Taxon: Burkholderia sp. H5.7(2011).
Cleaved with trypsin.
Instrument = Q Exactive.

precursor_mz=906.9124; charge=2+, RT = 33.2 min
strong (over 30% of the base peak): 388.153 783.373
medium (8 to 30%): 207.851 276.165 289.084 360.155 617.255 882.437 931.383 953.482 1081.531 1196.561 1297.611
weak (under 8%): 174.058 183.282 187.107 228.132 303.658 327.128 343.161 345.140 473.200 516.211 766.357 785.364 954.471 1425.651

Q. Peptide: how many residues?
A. 16 amino acid residues.

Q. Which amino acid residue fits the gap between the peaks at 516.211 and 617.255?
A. Peak-to-peak difference 101.044; matches threonine (T), residue mass 101.048.

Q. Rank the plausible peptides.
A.
1. [Acetyl]-MDVQTDQAVPSAHDTR - 0.99

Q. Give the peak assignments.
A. y2 +TR at 276.165, y7 at 783.373, y8 +V at 882.437, y9 +A at 953.482, y10 +Q at 1081.531, y11 +D at 1196.561, y12 +T at 1297.611, y13 +Q at 1425.651, b1 +[Acetyl]-M at 174.058, b2 +D at 289.084, b3 +V at 388.153, b4 +Q at 516.211, b5 +T at 617.255, b8 +DQA at 931.383, y7-NH3 at 766.357, a3 at 360.155, int. VQ at 228.132, int. QTD-H2O at 327.128, int. DVQ at 343.161, int. QTD at 345.140, int. QTDQ at 473.200

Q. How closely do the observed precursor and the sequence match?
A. -0.3 ppm, based on a calculated m/z of 906.9127.

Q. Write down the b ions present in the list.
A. b1, b2, b3, b4, b5 and b8.